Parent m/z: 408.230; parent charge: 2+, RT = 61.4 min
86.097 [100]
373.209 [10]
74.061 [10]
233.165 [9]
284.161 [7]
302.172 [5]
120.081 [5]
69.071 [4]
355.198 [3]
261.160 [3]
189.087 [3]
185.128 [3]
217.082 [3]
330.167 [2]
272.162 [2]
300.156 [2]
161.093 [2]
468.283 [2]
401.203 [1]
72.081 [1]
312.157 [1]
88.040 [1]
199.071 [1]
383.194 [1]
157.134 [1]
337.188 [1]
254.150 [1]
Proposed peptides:
- SELLEPK	0.70
Precursor neutral mass: 814.445 Da
Marked peaks: 373.209: y3; 217.082: b2; 330.167: b3; 355.198: y3-18; 468.283: y4-18; 199.071: b2-18; 312.157: b3-18; 189.087: a2; 302.172: a3; 86.097: L/I immonium

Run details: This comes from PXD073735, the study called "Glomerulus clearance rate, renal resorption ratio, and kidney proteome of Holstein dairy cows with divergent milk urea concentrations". The sample was obtained from Bos taurus. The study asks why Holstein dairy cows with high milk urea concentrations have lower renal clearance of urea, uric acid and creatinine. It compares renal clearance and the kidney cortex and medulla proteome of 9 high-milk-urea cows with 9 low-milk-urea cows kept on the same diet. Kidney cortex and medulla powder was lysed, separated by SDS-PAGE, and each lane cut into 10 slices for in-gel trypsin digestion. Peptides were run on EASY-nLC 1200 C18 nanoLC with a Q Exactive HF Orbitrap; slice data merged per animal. Conditions of this sample: strain: German Holstein; material: kidney cortex and medulla; medium: total mixed ration, 15% crude protein. The protein sample was treated with trypsin for digestion. Instrument for these spectra: Q Exactive HF.